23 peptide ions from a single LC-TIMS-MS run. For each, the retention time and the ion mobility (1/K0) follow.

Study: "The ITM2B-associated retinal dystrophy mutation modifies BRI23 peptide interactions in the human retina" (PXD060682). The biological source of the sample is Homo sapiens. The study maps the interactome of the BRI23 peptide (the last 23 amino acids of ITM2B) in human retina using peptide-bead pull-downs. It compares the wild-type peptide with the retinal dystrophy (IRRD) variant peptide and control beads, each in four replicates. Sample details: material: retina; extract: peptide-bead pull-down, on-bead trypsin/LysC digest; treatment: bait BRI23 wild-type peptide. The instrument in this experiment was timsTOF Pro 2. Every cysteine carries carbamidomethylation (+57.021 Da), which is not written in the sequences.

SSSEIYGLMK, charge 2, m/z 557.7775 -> 1/K0 0.880, RT 25.0 min
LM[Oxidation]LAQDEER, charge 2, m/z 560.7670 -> 1/K0 0.887, RT 14.9 min
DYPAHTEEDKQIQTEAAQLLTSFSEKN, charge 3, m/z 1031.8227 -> 1/K0 1.080, RT 41.4 min
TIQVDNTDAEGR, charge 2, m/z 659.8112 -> 1/K0 0.939, RT 10.5 min
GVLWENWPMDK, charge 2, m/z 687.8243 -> 1/K0 0.977, RT 37.5 min
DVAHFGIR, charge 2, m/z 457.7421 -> 1/K0 0.823, RT 17.4 min
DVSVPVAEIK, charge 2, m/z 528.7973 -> 1/K0 0.857, RT 24.4 min
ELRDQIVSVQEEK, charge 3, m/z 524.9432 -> 1/K0 0.809, RT 17.0 min
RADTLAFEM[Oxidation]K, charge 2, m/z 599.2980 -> 1/K0 0.933, RT 20.6 min
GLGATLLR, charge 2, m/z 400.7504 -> 1/K0 0.784, RT 22.8 min
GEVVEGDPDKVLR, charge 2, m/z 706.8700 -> 1/K0 1.012, RT 15.9 min
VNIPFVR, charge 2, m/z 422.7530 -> 1/K0 0.770, RT 30.1 min
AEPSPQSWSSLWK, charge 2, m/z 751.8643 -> 1/K0 1.008, RT 35.2 min
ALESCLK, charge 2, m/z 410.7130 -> 1/K0 0.760, RT 12.2 min
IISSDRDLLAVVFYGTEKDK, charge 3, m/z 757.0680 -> 1/K0 1.042, RT 39.6 min
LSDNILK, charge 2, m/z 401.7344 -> 1/K0 0.775, RT 16.5 min
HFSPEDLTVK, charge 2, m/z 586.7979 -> 1/K0 0.898, RT 20.4 min
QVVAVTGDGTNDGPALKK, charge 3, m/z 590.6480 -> 1/K0 0.923, RT 14.0 min
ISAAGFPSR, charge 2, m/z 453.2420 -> 1/K0 0.786, RT 15.6 min
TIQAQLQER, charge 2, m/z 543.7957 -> 1/K0 0.874, RT 13.4 min
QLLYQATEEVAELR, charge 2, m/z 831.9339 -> 1/K0 1.092, RT 35.4 min
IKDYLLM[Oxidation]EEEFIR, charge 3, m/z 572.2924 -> 1/K0 0.852, RT 37.2 min
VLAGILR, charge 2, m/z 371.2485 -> 1/K0 0.755, RT 24.4 min